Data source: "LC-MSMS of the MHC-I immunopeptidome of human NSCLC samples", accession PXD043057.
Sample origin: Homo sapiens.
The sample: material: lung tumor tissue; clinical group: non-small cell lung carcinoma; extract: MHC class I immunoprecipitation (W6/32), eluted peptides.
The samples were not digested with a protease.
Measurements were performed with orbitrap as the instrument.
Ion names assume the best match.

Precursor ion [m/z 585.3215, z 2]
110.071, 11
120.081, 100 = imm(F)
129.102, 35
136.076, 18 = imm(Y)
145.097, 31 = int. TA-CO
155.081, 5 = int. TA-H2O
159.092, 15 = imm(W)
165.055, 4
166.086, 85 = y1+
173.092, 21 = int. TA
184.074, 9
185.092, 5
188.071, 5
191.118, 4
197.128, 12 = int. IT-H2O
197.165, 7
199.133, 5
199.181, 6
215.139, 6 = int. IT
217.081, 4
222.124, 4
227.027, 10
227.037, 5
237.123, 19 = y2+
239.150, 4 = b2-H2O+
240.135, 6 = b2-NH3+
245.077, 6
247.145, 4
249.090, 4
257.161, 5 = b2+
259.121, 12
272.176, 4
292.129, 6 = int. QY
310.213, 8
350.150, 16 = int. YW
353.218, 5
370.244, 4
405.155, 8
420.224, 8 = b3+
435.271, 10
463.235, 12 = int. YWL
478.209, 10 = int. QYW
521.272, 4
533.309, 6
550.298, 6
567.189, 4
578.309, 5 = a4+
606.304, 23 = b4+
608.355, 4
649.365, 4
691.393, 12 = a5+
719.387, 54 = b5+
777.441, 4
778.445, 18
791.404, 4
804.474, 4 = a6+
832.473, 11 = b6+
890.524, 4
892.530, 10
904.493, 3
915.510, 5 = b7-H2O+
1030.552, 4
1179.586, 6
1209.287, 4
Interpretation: KQYWLITAF (confidence 0.99)
Modified residues: none | Elemental formula: C59H84N12O13 | Precursor error: +0.3 ppm | Protein match: TGF-beta receptor type-2 (TGFBR2, P37173) | Position in protein: 319-327 | Taxon: Homo sapiens | Observed mass: 1168.628 Da | Order not shown by the fragments: K1-Q2